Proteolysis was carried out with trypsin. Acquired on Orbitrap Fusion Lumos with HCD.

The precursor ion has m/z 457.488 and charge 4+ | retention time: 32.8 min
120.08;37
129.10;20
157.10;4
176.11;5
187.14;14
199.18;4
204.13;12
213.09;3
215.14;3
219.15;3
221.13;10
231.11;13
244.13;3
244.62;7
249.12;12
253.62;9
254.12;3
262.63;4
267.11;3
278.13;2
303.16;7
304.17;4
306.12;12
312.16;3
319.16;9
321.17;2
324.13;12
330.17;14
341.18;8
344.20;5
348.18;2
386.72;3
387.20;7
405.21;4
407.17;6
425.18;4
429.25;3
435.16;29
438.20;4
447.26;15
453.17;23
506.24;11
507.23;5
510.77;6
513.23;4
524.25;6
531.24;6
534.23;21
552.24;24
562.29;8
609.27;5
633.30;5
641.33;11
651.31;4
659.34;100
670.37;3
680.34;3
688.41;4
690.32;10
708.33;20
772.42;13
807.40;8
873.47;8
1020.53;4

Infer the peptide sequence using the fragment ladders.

At charge 4+, a precursor m/z of 457.488 gives a neutral mass of 1825.923 Da.

In the y series, reading runs from the C-terminus and begins at water plus a proton (19.018):
y2 204.13: +185.11 = maybe G + K; order not shown
y3 319.16: +115.03 = D
y4 447.26: +128.10 = K
y5 562.29: +115.03 = D
y6 659.34: +97.05 = P
y7 772.42: +113.08 = L/I
y8 873.47: +101.05 = T
y9 1020.53: +147.06 = F
Delta (MH+ - last y): 806.40 = a gap of unknown composition

From the N-terminus, the b series, with one proton (1.007) as its origin:
b? 324.13: +323.12 = maybe H + W; order not shown
b? 453.17: +129.04 = E
b? 552.24: +99.07 = V
b? 651.31: +99.07 = V
b? 708.33: +57.02 = G
b? 807.40: +99.07 = V

Partial sequence: (323.12 Da)EVVGVFTLPDKD(185.11 Da). I and L are not distinguished.

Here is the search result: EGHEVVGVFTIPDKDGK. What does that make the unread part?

The gap of 323.12 is EGH, calculated 323.123.
The gap of 185.11 is GK, calculated 185.116.
Peptide mass: 1825.921 Da (calculated).

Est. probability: 0.99
Peak labels: 659.34 [y6], 120.08 [imm. F], 435.16 [b4-H2O], 552.24 [b5], 453.17 [b4], 534.23 [b5-H2O], 129.10 [y1-H2O], 708.33 [b7], 447.26 [y4], 187.14 [int(TI-CO)], 330.17 [y6++], 772.42 [y7], 231.11 [int(FT-H2O)], 249.12 [int(FT)], 324.13 [b3], 204.13 [y2], 306.12 [b3-H2O], 641.33 [y6-H2O], 221.13 [int(FT-CO)], 690.32 [b7-H2O], 319.16 [y3], 562.29 [y5], 341.18 [int(PDK)], 807.40 [b8], 873.47 [y8], 524.25 [a5], 510.77 [y9++], 633.30 [b6-H2O], 513.23 [int(PDKDG)], 651.31 [b6], 1020.53 [y9], 405.21 [int(GVFT)], 157.10 [int(VG)], 425.18 [a4], 304.17 [int(GVF)], 244.13 [int(DK)], 386.72 [y7++], 429.25 [y4-H2O], 680.34 [a7], 213.09 [int(PD)], 267.11 [int(HE)], 215.14 [int(TI)], 321.17 [y6-H2O++]